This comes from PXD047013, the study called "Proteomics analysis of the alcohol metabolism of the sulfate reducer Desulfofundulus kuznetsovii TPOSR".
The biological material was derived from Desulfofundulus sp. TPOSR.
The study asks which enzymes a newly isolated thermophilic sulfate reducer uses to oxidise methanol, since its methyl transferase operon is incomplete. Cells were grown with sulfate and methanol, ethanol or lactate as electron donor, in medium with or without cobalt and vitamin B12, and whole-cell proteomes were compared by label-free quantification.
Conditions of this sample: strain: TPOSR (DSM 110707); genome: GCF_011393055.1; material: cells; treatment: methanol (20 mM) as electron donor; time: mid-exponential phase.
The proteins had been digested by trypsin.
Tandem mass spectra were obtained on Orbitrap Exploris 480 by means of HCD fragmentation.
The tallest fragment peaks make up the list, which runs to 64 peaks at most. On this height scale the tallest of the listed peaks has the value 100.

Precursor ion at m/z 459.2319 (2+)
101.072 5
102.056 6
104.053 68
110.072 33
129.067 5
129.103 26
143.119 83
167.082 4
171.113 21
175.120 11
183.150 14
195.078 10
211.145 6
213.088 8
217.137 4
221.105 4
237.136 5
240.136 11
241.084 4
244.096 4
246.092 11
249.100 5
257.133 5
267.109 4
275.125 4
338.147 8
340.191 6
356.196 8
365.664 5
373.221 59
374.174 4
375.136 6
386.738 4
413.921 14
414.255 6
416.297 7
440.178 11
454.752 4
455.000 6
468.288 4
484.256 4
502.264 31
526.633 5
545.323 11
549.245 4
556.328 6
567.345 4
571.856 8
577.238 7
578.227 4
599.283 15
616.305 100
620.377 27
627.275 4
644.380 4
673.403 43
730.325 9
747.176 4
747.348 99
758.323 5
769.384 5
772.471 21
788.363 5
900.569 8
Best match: GLMNEPTR, 99%
Modified residues: none
Molecular formula: C37H64N12O13S
Calculated mass: 916.4437 Da
Mass error: +6.1 ppm
Share of listed intensity explained: 57%
Precursor neutral mass: 916.449 Da
Identified fragments:
  616.31 y5
  747.35 y6
  143.12 a2
  104.05 immonium M
  373.22 y3
  502.26 y4
  171.11 b2
  599.28 y5-NH3
  175.12 y1
  246.09 int(MN)
  730.33 y6-NH3
  356.20 y3-NH3
  375.14 int(MNE)
  102.06 immonium E
  365.66 y6-NH3²⁺
  484.26 y4-H2O
  244.10 int(NE)
  374.17 y6²⁺